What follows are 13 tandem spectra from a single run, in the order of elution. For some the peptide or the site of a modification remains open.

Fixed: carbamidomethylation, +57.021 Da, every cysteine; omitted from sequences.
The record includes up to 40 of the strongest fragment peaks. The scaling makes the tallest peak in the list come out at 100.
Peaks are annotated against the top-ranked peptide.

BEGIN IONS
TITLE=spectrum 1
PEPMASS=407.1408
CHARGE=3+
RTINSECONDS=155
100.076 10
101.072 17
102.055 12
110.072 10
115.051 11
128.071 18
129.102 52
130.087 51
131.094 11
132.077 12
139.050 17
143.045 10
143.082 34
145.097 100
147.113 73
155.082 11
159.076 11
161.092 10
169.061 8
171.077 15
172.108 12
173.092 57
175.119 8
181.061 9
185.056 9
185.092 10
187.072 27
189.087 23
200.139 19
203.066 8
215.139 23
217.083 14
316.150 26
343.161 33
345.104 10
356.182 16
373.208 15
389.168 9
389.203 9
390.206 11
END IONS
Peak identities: none
Peptide call: unknown
Observed mass: 1218.401 Da

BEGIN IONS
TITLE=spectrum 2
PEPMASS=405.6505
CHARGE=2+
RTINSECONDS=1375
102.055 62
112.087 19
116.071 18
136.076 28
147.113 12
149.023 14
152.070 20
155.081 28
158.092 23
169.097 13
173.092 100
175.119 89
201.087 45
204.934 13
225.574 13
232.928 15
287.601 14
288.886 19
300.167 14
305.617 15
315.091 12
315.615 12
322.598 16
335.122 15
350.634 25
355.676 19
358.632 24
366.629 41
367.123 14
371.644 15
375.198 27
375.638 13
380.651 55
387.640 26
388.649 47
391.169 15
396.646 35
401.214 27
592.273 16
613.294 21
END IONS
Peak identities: none
Peptide call: unassigned
Observed mass: 809.286 Da

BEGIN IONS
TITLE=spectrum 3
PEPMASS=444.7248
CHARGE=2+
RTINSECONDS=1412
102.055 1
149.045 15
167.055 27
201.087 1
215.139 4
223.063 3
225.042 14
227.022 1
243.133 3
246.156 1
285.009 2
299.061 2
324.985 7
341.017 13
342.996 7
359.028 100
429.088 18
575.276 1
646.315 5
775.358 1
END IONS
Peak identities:
  246.156 y2 +AR
  575.276 y5 +EAE
  646.315 y6 +A
  775.358 y7 +E
  243.133 b2 +LE
  215.139 a2
  102.055 Imm-E
Peptide call: LEAEAEAR, probability 90%
Formula: C36H61N11O15
Intensity explained: 7%
Bond coverage: 4 of 7
Observed mass: 887.435 Da

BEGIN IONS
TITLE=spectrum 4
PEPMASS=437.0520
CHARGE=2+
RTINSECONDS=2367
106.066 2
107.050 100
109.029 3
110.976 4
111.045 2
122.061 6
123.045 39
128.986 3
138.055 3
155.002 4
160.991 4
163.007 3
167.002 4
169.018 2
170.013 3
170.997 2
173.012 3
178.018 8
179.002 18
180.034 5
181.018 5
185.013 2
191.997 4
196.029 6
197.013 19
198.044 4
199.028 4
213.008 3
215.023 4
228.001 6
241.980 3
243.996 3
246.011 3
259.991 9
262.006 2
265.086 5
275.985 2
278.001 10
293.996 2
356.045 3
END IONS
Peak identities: none
Peptide call: unidentified
Observed mass: 872.089 Da

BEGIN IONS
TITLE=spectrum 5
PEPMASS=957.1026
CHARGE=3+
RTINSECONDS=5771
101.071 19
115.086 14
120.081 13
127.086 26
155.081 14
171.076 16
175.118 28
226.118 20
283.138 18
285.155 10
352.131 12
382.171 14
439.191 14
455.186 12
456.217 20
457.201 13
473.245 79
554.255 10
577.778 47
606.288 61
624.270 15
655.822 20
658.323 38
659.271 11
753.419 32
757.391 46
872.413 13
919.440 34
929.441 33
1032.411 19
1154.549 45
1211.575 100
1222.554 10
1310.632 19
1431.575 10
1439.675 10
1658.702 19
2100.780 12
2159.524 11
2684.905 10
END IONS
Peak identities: none
Peptide call: not identified
Observed mass: 2868.286 Da

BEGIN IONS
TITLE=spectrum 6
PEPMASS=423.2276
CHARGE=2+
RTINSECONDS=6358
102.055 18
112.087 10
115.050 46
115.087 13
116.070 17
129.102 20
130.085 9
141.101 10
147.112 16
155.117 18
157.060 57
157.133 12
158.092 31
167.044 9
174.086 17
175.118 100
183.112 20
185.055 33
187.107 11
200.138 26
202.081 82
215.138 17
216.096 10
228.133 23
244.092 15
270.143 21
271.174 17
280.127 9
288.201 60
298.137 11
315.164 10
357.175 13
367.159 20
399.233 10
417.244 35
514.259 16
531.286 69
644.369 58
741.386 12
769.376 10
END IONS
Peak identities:
  175.118 y1 +R
  288.201 y2 +I
  417.244 y3 +E
  531.286 y4 +N
  644.369 y5 +L
  202.081 b2 +SN
  315.164 b3 +L
  158.092 y1-NH3
  271.174 y2-NH3
  399.233 y3-H2O
  514.259 y4-NH3
  741.386 y6-NH3
  185.055 b2-NH3
  298.137 b3-NH3
  174.086 a2
  200.138 int NL-CO
  216.096 int NE-CO
  228.133 int NL
  244.092 int NE
  357.175 int LNE
  102.055 Imm-E
  112.087 Imm-R-NH3
Peptide call: SNLNEIR, probability 90%
Formula: C34H60N12O13
Intensity explained: 67%
Bond coverage: 5 of 6
Observed mass: 844.441 Da

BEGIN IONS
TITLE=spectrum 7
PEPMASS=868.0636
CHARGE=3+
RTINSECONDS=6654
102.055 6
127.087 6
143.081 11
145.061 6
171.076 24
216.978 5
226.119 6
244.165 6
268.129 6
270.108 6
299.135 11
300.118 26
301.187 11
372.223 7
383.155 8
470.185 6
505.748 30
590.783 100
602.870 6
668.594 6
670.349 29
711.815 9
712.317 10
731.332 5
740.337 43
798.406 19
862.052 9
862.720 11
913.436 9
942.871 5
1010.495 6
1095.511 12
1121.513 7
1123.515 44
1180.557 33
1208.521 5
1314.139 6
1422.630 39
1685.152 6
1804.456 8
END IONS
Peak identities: none
Peptide call: unidentified
Observed mass: 2601.169 Da

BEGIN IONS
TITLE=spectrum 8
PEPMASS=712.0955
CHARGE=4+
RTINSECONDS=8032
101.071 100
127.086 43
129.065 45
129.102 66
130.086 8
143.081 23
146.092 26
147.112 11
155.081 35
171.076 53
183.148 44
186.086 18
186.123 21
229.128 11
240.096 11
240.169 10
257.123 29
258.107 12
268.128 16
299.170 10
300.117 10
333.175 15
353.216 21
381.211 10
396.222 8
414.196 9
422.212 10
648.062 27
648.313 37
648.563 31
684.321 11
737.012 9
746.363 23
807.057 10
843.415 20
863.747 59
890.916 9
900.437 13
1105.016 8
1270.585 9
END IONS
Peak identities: none
Peptide call: none found
Observed mass: 2844.353 Da

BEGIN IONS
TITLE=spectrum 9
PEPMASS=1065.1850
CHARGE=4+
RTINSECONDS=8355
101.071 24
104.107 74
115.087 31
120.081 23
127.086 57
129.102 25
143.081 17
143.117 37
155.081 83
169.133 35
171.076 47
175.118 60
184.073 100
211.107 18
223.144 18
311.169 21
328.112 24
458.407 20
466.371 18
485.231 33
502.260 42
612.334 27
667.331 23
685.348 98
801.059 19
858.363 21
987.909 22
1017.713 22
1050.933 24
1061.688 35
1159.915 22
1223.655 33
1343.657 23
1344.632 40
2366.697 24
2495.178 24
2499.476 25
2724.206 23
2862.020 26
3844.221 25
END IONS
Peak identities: none
Peptide call: not identified
Observed mass: 4256.711 Da

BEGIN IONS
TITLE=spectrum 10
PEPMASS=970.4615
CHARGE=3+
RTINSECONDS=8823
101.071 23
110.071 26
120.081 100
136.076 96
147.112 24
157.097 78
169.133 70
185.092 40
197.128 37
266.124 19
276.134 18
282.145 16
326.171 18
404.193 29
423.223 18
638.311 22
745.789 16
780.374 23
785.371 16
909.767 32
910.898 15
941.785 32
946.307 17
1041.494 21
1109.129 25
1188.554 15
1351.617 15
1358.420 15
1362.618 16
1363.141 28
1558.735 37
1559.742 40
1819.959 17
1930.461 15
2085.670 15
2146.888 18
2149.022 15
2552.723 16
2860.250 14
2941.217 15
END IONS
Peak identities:
  147.112 y1 +K
  1362.618 y11
  1558.735 y13 +PV
  1363.141 y22 2+
  185.092 b2 +SP
  282.145 b3 +P
  638.311 b6 +VEQ
  785.371 b7 +F
  1041.494 b9 +QQ
  1188.554 b10 +F
  1351.617 b11 +Y
  157.097 a2
  169.133 int PV-CO
  197.128 int PV
  266.124 int HQ
  276.134 int QF
  326.171 int PVE
  404.193 int QFQ
  423.223 int PPVE
  101.071 Imm-Q
  110.071 Imm-H
  120.081 Imm-F
  136.076 Imm-Y
  1559.742 y13 isotope
Peptide call: SPPVEQFQQFYPVESNYEQSHQLK, probability 90%
Formula: C132H189N33O42
Intensity explained: 73%
Bond coverage: 9 of 23
Observed mass: 2908.363 Da

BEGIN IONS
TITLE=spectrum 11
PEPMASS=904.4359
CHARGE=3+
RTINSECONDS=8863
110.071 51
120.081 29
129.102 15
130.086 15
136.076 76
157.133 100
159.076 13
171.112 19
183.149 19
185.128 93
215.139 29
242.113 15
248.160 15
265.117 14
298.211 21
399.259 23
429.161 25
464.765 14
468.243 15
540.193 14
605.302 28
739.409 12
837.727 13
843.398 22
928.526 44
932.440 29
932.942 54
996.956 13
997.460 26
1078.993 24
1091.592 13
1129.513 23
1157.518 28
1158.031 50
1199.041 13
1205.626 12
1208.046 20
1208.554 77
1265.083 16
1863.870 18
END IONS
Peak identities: none
Peptide call: not identified
Observed mass: 2710.286 Da
Part of the spectrum fits: AIITGTYEPTDDETNYPILHGYTK (3+), giving b2 185.128, y2 248.160, b3 298.211, b4 399.259, y4 468.243, y5 605.302, y8 928.526, y9 1091.592, y10 1205.626, y16 1863.870

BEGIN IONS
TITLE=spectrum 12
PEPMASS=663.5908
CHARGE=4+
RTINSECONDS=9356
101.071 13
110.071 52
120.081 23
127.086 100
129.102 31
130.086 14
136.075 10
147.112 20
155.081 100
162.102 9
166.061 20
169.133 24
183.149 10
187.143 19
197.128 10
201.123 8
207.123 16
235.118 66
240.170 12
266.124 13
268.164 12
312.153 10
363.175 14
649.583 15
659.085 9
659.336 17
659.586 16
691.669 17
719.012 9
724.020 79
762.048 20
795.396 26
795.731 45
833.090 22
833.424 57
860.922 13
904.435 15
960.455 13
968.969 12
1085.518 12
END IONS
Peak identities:
  147.112 y1 +K
  860.922 y15 2+
  904.435 y16 2+ +S
  691.669 y18 3+ +HQ
  1085.518 y19 2+ +P
  724.020 y19 3+
  795.396 y21 3+ +TI
  833.090 y22 3+ +L
  155.081 b2 +GP
  268.164 b3 +L
  129.102 y1-H2O
  130.086 y1-NH3
  127.086 a2
  240.170 a3
  659.085 precursor-H2O 4+
  659.336 precursor-NH3 4+
  169.133 int PV-CO
  197.128 int PV
  201.123 int TV
  207.123 int PH-CO
  235.118 int PH
  266.124 int HQ
  312.153 int PVD
  363.175 int PHQ
  101.071 Imm-Q
  110.071 Imm-H
  120.081 Imm-F
  659.586 precursor-NH3 4+ isotope
  795.731 y21 3+ isotope
  833.424 y22 3+ isotope
Peptide call: GPLTIPHQSPVDTVQLDRDFNSSK, probability 90%
Formula: C115H183N33O39
Intensity explained: 86%
Bond coverage: 7 of 23
Observed mass: 2650.334 Da

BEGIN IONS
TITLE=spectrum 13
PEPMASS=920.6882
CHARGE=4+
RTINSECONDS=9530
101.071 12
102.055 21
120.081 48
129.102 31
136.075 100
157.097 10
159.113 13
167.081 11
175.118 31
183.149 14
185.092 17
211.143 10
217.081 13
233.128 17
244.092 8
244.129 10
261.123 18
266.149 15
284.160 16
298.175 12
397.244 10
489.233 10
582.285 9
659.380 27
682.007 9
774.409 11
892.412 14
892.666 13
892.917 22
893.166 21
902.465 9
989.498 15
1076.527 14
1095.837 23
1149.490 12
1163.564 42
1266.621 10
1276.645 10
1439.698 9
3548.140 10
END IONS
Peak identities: none
Peptide call: no peptide assigned
Observed mass: 3678.724 Da

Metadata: The origin of the sample is Brugia malayi. Sample details: material: whole worms; time: adult male; treatment: PNGase F deglycosylation in 18O water; extract: total tryptic peptides (no enrichment). Proteolysis: trypsin. The data come from Q Exactive.